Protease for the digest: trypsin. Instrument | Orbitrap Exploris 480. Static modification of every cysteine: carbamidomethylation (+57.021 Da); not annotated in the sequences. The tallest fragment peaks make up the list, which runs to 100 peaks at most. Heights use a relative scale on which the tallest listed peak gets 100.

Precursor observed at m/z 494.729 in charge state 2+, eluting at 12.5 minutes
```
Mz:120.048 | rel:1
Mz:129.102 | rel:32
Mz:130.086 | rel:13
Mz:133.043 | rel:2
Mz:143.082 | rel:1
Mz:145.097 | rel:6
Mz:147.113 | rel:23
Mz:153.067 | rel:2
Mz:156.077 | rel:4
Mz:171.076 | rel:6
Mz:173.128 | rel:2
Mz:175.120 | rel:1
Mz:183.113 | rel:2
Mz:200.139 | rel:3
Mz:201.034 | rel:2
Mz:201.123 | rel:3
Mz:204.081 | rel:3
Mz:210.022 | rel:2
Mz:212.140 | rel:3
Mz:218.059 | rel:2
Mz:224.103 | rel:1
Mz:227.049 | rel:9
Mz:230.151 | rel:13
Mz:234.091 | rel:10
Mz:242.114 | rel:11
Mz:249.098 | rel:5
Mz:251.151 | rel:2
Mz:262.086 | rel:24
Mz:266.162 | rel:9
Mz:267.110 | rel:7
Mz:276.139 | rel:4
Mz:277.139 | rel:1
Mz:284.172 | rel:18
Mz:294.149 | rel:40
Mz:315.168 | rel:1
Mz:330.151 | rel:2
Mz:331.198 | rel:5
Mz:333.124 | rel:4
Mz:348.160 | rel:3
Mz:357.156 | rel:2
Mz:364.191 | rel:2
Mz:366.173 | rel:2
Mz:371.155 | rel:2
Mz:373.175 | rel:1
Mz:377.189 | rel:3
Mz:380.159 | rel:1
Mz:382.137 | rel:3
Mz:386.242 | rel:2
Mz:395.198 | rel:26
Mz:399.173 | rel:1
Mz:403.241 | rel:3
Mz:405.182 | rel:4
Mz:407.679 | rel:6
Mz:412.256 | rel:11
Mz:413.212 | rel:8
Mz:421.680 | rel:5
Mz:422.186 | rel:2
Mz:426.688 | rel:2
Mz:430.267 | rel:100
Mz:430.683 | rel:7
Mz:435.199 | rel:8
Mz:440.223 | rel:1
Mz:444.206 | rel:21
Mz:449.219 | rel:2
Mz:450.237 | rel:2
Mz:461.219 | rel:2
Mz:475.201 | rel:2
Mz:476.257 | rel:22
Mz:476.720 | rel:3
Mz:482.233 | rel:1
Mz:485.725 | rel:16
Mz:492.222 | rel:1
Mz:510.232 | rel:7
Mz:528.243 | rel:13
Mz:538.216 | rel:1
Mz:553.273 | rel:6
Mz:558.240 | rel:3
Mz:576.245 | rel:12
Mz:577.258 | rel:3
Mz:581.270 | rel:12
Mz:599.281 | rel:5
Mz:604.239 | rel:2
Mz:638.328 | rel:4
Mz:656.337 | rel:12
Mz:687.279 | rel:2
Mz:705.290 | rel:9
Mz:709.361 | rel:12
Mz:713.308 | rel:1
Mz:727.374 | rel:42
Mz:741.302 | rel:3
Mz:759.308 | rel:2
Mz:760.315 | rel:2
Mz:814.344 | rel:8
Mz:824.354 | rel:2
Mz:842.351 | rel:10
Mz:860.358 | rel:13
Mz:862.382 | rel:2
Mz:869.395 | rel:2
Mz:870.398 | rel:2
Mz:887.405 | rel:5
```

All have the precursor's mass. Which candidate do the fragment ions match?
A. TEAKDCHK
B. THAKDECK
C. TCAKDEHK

TCAKDEHK, candidate C. For the b and y ions, the match counts are 7 for A, 7 for B and 16 for C.

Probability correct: 0.99
Fragment ions:
129.10: y1-H2O
130.09: y1-NH3
133.04: imm. C(cam)
147.11: y1
200.14: internal AK
234.09: a2
249.10: internal EH-H2O
262.09: b2
266.16: y2-H2O
267.11: internal EH
284.17: y2
315.17: internal AKD
333.12: b3
364.19: y6++
373.18: internal KDE
382.14: internal DEH
413.21: y3
421.68: b7++
435.20: y7-H2O++
444.21: y7++
461.22: b4
475.20: internal CAKD
485.73: parent-H2O++
510.23: y4-H2O
528.24: y4
558.24: b5-H2O
576.25: b5
638.33: y5-H2O
656.34: y5
687.28: b6-H2O
705.29: b6
709.36: y6-H2O
727.37: y6
842.35: b7
869.40: y7-H2O
870.40: y7-H2O iso1
887.41: y7